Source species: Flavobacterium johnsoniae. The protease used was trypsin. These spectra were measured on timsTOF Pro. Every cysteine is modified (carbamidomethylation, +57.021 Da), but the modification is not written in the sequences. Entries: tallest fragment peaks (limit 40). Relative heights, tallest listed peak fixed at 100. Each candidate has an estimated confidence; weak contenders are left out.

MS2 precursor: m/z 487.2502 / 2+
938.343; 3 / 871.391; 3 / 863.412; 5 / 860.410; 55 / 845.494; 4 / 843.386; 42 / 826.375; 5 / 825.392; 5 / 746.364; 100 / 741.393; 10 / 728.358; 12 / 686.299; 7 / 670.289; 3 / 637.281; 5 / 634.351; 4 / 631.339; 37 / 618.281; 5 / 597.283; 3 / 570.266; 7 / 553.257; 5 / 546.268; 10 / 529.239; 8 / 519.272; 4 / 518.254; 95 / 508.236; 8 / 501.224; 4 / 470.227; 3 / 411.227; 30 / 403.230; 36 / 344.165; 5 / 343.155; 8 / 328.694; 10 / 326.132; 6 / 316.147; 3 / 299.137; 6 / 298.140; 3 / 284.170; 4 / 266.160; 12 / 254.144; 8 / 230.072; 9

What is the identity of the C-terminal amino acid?
R, arginine.

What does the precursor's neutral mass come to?
The calculation (m/z − 1.00728) × 2 returns 972.486 Da.

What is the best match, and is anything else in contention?
LNDIDLDR
Reliability: 99%

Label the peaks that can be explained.
326.13	b3-NH3
343.16	b3
403.23	y3
501.22	y4-NH3
518.25	y4
553.26	b5-H2O
631.34	y5
728.36	y6-H2O
746.36	y6
843.39	y7-NH3
860.41	y7

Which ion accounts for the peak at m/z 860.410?
The peak at m/z 860.410 is the ion y7, which here means the last 7 residues (NDIDLDR), charge 1+.

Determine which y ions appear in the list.
y3, y4, y5, y6 and y7.